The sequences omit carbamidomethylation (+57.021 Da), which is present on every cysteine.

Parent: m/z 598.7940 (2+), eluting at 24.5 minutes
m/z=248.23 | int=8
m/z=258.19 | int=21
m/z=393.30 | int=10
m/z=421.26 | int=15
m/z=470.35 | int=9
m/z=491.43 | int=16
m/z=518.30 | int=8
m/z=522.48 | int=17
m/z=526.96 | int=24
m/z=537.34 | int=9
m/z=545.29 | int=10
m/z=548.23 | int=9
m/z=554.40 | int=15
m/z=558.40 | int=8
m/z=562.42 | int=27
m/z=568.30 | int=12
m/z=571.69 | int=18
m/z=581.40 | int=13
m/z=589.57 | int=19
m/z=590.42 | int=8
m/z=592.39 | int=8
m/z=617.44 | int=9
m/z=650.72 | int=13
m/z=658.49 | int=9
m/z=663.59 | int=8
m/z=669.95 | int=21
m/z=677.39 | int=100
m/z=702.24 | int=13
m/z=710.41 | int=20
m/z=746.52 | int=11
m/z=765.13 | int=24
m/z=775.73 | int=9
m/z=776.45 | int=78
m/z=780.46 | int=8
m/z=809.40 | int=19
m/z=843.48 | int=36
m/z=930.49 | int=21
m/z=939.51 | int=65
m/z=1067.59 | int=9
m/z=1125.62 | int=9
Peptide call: AGEYVDASGVTK 0.99
Modifications: none | Residues the ladder does not order: G2-E3, S8-V10, T11-K12
Assigned peaks:
m/z=248.23 | int=8 | label=y2
m/z=258.19 | int=21 | label=b3
m/z=393.30 | int=10 | label=a4
m/z=421.26 | int=15 | label=b4
m/z=470.35 | int=9 | label=y9(2+)
m/z=491.43 | int=16 | label=y5
m/z=518.30 | int=8 | label=?
m/z=522.48 | int=17 | label=?
m/z=526.96 | int=24 | label=?
m/z=537.34 | int=9 | label=?
m/z=545.29 | int=10 | label=?
m/z=548.23 | int=9 | label=?
m/z=554.40 | int=15 | label=?
m/z=558.40 | int=8 | label=?
m/z=562.42 | int=27 | label=y6
m/z=568.30 | int=12 | label=?
m/z=571.69 | int=18 | label=?
m/z=581.40 | int=13 | label=?
m/z=589.57 | int=19 | label=?
m/z=590.42 | int=8 | label=?
m/z=592.39 | int=8 | label=?
m/z=617.44 | int=9 | label=?
m/z=650.72 | int=13 | label=?
m/z=658.49 | int=9 | label=?
m/z=663.59 | int=8 | label=?
m/z=669.95 | int=21 | label=?
m/z=677.39 | int=100 | label=y7
m/z=702.24 | int=13 | label=?
m/z=710.41 | int=20 | label=?
m/z=746.52 | int=11 | label=?
m/z=765.13 | int=24 | label=?
m/z=775.73 | int=9 | label=?
m/z=776.45 | int=78 | label=y8
m/z=780.46 | int=8 | label=?
m/z=809.40 | int=19 | label=?
m/z=843.48 | int=36 | label=?
m/z=930.49 | int=21 | label=?
m/z=939.51 | int=65 | label=y9
m/z=1067.59 | int=9 | label=?
m/z=1125.62 | int=9 | label=y11

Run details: Conditions of this sample: run type: fraction series; organism: Candidatus Nanohaloarchaeum antarcticus with Halorubrum lacusprofundi (enrichment co-culture); material: cells (whole cell protein extract); extract: SDS-PAGE gel slice, in-gel trypsin digest; fraction: gel slice 52-95 kDa. Digestion was done with trypsin. Run on Orbitrap Fusion Lumos. Low-resolution MS/MS; allow 0.5 m/z on fragment masses.